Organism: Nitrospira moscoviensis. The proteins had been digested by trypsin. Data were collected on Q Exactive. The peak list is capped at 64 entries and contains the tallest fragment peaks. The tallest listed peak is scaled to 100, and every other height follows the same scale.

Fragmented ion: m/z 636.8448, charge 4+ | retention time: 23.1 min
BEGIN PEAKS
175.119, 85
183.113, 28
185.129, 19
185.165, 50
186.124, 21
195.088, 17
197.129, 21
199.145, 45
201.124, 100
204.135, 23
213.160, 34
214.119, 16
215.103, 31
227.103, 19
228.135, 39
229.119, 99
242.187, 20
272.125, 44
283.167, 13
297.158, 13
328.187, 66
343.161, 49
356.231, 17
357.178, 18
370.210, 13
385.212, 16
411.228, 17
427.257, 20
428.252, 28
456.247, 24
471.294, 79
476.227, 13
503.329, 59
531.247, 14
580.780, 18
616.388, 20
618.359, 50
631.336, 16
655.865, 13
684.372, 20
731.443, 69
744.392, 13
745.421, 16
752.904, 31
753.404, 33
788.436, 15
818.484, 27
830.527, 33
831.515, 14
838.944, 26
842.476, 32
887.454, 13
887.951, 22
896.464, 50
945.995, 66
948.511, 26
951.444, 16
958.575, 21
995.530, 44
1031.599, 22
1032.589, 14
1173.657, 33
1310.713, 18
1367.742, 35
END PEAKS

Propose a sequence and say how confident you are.
AGVDLVVVDTAHGHSQQVLDTVKR - 0.99

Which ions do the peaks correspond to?
175.12 = y1, 731.44 = y6, 328.19 = VDL internal, 946.00 = y17(2+), 503.33 = y4, 618.36 = y5, 896.46 = y16(2+), 343.16 = b4, 272.13 = GVD internal, 995.53 = y18(2+), 228.14 = b3, 1367.74 = y12, 1173.66 = y10, 753.40 = y13(2+)+i, 752.90 = y13(2+), 428.25 = a5, 838.94 = y15(2+), 456.25 = b5, 887.95 = y16-17(2+), 958.58 = y8, 427.26 = VDLV internal, 684.37 = y12(2+), 1310.71 = y11, 385.21 = GVDL internal, 744.39 = y13-17(2+), 655.87 = y11(2+), 887.45 = y16-18(2+)

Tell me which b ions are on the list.
b3, b4 and b5.

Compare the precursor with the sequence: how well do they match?
By calculation the m/z is 636.8437, which means an error of +1.8 ppm.

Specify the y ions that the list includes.
y1, y4, y5, y6, y8, y10, y11, y12, y13, y15, y16, y17 and y18.